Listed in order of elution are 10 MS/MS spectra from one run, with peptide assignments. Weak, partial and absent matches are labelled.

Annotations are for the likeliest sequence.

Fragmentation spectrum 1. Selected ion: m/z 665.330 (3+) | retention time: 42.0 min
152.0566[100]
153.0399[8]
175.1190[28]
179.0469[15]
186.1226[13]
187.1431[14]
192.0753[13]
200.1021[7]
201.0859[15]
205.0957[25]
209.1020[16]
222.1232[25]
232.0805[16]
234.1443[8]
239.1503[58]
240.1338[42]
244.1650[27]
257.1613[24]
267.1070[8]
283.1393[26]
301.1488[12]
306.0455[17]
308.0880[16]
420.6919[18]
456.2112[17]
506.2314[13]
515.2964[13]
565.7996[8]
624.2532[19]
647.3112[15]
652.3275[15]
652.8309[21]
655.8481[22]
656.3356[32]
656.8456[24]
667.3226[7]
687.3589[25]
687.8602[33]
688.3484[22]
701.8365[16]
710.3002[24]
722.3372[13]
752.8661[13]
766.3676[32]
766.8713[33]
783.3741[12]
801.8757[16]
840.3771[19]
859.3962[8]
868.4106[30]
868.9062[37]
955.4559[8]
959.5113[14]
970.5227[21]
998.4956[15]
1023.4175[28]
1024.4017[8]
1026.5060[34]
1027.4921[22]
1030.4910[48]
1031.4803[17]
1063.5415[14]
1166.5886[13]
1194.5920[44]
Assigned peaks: none made
Top hit: no peptide assigned

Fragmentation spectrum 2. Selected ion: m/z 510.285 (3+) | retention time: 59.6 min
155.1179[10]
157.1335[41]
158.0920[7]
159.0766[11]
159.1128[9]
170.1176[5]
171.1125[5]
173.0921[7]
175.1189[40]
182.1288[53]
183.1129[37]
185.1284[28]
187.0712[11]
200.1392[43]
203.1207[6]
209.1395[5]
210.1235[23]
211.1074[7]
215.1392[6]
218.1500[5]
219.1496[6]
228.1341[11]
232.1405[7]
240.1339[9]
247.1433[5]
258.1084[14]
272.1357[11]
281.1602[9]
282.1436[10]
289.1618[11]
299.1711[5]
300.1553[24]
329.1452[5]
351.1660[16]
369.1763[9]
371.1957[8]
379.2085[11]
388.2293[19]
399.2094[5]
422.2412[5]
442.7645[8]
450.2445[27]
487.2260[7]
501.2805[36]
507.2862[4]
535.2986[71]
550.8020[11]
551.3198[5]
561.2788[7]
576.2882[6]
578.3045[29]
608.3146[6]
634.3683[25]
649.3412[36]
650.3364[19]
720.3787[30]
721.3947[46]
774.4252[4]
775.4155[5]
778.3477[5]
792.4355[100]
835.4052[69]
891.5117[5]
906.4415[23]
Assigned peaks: none made
Top hit: unknown

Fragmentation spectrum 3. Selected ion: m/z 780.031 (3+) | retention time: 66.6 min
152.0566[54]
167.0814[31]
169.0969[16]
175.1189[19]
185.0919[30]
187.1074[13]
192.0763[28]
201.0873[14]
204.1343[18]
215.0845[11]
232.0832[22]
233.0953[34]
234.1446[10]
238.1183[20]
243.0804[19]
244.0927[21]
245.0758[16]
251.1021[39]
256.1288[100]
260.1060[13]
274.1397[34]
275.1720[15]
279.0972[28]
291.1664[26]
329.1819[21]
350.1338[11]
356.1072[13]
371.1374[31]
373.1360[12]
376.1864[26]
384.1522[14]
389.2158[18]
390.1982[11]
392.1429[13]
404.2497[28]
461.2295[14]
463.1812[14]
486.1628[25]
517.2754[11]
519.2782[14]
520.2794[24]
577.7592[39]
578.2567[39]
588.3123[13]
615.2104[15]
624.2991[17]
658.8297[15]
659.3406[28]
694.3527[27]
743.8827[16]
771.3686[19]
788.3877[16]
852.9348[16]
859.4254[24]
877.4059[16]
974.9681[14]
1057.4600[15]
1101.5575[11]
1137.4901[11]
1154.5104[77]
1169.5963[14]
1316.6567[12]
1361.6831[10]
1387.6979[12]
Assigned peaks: none made
Top hit: not identified
A peptide near this m/z would explain some peaks: VSSMPGNDFYANEK, charge 2, m/z 779.84; its peaks: b2 187.1074, b3 274.1397, y3 390.1982, y5 624.2991, y6 771.3686, y9 1057.4600, y10 1154.5104

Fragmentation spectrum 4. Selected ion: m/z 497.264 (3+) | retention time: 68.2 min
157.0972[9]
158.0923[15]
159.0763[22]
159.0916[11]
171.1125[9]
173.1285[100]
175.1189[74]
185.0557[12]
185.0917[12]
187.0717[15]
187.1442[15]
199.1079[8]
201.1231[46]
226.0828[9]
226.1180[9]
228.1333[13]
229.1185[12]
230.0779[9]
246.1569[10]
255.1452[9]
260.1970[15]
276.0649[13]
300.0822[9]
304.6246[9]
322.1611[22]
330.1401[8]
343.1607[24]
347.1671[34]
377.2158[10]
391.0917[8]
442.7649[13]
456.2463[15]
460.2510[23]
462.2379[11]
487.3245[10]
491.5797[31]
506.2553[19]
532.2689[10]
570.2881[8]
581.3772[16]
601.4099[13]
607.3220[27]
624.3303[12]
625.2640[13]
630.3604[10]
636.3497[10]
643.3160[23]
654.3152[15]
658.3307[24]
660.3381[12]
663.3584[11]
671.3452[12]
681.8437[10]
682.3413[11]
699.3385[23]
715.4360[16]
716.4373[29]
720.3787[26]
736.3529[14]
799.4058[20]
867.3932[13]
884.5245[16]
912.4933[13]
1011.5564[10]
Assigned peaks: none made
Top hit: unknown

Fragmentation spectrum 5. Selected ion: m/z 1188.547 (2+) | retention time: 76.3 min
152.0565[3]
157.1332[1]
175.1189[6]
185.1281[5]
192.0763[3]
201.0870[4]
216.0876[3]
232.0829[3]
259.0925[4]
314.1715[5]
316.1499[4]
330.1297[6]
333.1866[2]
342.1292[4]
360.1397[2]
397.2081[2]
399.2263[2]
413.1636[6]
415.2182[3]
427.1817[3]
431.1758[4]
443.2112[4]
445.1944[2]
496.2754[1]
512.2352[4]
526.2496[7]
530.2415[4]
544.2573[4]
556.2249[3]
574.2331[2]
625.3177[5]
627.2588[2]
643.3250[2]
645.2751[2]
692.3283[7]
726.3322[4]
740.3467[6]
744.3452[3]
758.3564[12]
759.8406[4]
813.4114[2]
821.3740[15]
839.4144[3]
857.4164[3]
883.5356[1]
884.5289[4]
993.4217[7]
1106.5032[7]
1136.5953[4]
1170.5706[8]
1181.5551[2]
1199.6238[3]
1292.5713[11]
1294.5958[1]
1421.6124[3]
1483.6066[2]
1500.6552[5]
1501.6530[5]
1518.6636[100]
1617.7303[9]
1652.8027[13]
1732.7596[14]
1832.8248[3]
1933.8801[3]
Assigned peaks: none made
Top hit: no confident match

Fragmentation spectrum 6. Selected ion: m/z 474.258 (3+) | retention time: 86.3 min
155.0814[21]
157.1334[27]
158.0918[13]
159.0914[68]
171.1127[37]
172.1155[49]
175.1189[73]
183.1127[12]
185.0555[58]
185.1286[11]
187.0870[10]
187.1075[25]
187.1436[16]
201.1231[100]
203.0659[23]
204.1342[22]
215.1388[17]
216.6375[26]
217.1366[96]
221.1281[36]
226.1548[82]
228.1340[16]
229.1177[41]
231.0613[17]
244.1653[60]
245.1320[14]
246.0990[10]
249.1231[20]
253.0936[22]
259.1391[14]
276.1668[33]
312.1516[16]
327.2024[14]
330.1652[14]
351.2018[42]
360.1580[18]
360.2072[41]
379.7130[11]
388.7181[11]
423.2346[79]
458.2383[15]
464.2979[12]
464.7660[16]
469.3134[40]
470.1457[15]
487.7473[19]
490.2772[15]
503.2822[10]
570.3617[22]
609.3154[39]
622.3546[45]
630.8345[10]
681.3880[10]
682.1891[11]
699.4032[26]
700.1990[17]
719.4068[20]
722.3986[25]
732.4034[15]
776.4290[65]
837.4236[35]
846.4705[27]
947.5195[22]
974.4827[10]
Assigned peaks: none made
Top hit: no peptide assigned
A peptide near this m/z would explain some peaks: MLDLTFETPKPK, charge 3, m/z 473.92; its peaks: y2 244.1653, b2 245.1320, b3 360.1580, y4 469.3134, y5 570.3617, y6 699.4032, y7 846.4705, y8 947.5195

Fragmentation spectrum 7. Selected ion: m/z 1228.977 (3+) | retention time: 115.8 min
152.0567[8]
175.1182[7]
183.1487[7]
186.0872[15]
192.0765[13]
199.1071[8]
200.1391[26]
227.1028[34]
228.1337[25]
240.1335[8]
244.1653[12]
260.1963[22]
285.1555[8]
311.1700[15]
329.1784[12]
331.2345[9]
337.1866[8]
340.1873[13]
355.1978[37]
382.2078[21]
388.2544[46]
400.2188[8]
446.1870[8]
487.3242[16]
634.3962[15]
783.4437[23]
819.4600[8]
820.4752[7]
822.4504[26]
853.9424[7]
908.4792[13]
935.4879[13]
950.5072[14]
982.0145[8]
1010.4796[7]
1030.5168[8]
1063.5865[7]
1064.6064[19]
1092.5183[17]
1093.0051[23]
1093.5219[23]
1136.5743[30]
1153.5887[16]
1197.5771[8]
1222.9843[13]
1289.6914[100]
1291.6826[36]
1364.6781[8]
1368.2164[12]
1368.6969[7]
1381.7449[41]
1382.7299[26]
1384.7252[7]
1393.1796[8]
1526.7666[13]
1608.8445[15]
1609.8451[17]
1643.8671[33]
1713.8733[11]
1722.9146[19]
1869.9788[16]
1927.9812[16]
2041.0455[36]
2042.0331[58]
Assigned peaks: none made
Top hit: no confident match

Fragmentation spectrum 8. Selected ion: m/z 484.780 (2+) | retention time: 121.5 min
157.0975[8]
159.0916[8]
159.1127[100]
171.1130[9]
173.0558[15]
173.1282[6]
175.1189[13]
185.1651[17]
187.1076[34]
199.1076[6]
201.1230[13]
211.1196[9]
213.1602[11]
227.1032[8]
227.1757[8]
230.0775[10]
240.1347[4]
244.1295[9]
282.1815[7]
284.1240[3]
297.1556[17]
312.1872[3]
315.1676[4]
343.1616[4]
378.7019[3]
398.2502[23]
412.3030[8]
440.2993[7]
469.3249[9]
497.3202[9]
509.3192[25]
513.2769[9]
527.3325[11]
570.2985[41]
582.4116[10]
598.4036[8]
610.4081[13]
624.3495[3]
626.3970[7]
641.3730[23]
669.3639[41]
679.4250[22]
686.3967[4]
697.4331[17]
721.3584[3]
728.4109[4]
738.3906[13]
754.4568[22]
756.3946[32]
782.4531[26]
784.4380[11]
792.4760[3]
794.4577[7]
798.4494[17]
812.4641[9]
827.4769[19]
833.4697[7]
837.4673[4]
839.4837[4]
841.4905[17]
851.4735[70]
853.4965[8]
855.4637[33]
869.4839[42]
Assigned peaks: none made
Top hit: unknown

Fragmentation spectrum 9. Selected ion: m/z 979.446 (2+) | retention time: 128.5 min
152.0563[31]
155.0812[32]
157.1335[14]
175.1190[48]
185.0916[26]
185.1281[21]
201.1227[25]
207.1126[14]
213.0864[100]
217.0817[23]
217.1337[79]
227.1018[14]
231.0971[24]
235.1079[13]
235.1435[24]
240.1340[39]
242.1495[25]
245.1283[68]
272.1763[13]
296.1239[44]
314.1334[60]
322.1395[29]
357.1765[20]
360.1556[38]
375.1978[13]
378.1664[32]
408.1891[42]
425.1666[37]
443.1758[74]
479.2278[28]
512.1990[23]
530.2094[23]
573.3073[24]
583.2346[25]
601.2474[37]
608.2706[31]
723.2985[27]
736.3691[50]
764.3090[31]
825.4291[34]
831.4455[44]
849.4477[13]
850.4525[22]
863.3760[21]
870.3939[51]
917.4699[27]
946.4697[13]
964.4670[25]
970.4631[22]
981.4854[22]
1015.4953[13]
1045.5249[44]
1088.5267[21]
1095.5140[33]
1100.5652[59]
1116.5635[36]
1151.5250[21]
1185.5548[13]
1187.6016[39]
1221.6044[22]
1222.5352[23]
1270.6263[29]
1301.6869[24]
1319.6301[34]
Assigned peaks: none made
Top hit: no peptide assigned

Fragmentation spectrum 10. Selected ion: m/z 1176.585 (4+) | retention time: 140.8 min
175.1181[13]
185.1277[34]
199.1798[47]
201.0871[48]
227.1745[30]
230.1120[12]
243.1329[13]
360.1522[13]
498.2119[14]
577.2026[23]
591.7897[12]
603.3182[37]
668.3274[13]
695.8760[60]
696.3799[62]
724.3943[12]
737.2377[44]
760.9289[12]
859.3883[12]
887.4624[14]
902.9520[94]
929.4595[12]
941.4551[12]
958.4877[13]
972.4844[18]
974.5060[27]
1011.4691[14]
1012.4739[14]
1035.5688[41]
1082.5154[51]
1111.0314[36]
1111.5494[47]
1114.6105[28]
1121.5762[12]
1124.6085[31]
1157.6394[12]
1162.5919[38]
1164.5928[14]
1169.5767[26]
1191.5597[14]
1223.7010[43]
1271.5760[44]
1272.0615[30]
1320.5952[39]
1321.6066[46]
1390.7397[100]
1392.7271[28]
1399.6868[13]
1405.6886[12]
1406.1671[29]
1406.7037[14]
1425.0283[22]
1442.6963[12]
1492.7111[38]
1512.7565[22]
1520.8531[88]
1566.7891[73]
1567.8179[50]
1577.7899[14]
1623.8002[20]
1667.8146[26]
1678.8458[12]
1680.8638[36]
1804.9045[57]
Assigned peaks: none made
Top hit: none found

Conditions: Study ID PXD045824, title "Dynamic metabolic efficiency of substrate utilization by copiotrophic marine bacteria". The study covers Alteromonas macleodii and Ruegeria pomeroyi DSS-3. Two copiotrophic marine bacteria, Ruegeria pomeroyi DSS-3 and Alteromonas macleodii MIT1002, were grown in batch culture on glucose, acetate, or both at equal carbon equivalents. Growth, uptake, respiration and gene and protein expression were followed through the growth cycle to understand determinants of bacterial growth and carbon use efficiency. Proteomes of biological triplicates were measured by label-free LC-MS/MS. Sample details: strain: DSS-3; material: cells; medium: glucose + acetate. Proteins were subjected to digestion with trypsin. What were the spectra measured on? Orbitrap Fusion.